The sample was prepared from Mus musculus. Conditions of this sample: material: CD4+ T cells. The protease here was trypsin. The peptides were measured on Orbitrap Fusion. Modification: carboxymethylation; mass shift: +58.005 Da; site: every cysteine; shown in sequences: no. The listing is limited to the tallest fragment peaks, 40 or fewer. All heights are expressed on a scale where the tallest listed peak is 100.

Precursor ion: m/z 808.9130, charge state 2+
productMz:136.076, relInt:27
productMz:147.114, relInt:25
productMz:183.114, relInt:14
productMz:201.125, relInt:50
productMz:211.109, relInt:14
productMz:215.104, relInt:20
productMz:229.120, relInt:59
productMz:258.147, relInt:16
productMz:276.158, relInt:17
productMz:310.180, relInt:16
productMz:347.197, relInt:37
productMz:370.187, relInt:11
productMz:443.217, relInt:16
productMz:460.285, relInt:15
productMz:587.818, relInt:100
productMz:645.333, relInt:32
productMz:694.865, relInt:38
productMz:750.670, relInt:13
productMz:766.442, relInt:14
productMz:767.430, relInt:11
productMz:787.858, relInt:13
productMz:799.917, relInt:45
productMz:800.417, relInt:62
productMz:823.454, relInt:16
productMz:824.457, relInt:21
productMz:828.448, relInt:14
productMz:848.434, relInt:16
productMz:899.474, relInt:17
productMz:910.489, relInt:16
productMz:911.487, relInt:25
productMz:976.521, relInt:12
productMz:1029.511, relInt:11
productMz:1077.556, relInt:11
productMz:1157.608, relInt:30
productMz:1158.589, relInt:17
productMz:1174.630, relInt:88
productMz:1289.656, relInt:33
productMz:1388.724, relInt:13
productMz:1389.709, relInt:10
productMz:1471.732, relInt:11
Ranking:
#1 EVVDPTKCNLLAEK (near certain)
Modifications: only the fixed ones
Theoretical neutral mass: 1615.8127 Da
Precursor mass error: -0.8 ppm
Bonds covered: 10 of 13
Protein match: Alpha-2-HS-glycoprotein (AHSG, P12763)
Location: 212-225
Order not fixed by the main ion series: E1-V2, C8-L10
Marked peaks:
147.114  y1
201.125  a2
211.109  b2-H2O
215.104  int. VD
229.120  b2
258.147  y2-H2O
276.158  y2
310.180  b3-H2O
347.197  y3
443.217  b4
460.285  y4
587.818  y10++
645.333  y11++
694.865  y12++
799.917  prec-H2O++
800.417  prec-NH3++
848.434  y7
976.521  y8
1077.556  y9
1157.608  y10-NH3
1174.630  y10
1289.656  y11
1388.724  y12